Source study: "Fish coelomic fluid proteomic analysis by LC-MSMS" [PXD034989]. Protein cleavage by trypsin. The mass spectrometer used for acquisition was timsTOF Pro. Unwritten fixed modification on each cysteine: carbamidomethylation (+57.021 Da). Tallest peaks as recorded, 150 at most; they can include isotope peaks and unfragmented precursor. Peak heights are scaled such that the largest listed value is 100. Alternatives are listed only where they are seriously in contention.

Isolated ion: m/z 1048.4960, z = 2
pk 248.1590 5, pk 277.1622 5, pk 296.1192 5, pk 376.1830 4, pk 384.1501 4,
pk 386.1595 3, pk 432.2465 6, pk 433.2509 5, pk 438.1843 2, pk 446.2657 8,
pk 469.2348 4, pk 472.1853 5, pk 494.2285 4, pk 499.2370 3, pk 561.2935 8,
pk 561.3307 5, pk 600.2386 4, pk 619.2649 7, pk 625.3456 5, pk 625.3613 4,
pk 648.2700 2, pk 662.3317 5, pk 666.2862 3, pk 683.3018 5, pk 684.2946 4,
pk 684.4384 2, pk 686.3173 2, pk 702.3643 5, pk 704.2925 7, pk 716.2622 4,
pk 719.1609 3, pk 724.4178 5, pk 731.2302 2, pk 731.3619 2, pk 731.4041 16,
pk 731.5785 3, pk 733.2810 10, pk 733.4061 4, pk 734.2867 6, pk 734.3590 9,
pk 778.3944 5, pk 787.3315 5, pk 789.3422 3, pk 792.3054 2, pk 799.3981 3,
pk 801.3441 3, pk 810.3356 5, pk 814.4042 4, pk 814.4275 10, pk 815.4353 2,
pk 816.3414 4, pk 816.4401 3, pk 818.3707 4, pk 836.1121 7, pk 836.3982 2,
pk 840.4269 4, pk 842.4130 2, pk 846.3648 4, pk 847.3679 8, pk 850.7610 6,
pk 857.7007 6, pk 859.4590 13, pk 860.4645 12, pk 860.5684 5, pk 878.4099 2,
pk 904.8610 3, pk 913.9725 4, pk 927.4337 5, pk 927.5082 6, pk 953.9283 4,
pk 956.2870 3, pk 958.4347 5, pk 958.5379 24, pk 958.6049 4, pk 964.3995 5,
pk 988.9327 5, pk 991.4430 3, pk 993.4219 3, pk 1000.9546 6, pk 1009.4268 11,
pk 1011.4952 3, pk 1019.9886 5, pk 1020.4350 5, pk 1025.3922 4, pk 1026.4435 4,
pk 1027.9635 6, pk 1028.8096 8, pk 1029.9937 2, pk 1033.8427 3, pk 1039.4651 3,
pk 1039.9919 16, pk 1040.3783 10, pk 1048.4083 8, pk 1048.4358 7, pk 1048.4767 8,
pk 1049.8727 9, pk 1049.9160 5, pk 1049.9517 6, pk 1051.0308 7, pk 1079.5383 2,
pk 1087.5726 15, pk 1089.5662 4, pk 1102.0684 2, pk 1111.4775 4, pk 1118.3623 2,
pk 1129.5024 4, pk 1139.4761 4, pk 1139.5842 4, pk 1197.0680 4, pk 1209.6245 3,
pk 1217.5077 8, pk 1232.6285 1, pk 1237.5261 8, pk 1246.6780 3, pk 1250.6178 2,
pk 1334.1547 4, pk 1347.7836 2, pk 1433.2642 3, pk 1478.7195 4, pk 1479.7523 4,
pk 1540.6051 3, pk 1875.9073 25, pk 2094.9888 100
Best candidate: GYYSFDLYEVQGLDAVTR
Match probability: 99%
Theoretical neutral mass: 2094.9898 Da; Error: -5.9 ppm; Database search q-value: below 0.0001; Protein: Peptidoglycan recognition protein 2 (LOC116042871, A0A8D0DH17); Protein positions: 233-250
Fragment ions: 376.1830 internal FDL, 384.1501 b3, 446.2657 y4, 561.2935 y5, 600.2386 b5-H2O, 731.3619 y13-NH3++, 731.4041 y7, 733.2810 b6, 734.2867 b6 13C, 818.3707 a7, 846.3648 b7, 859.4590 y8, 860.4645 y8 13C, 958.5379 y9, 1009.4268 b8, 1019.9886 y17++, 1039.9919 precursor-NH3++, 1087.5726 y10, 1232.6285 y11-H2O, 1237.5261 b10, 1250.6178 y11, 1875.9073 y16